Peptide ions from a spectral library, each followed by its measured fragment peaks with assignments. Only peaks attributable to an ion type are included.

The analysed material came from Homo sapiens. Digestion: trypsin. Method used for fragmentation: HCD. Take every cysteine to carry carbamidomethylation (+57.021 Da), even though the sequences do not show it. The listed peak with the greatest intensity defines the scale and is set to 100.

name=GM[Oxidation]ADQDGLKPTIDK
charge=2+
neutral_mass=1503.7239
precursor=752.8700
Product m/z  Relative intensity  annotation
101.071  4  Imm-Q
129.102  34  y1-H2O
130.086  14  y1-NH3
141.066  6  b2-CH4SO
147.113  40  y1
171.113  3  int. GL
205.064  62  b2
212.103  6  b3-CH4SO
262.140  48  y2
276.101  15  b3
327.130  11  b4-CH4SO
375.224  6  y3
391.128  15  b4
455.189  4  b5-CH4SO
476.270  5  y4
519.185  4  b5
549.296  5  y10-NH3++
555.313  11  y5-H2O
570.216  5  b6-CH4SO
573.324  100  y5
615.321  6  y11++
634.214  4  b6
650.841  20  y12++
701.421  25  y6
720.869  49  precursor-CH4SO++
740.322  5  b8-CH4SO
744.358  5  precursor-NH3++
786.305  3  b8-H2O
871.523  36  y8
932.416  5  b9
969.528  4  y9-NH3
986.548  43  y9
1096.593  5  y10-H2O
1097.588  15  y10-NH3
1114.608  13  y10
1229.638  14  y11
1294.624  6  b13-CH4SO
1300.672  20  y12
Posterior probability: 99%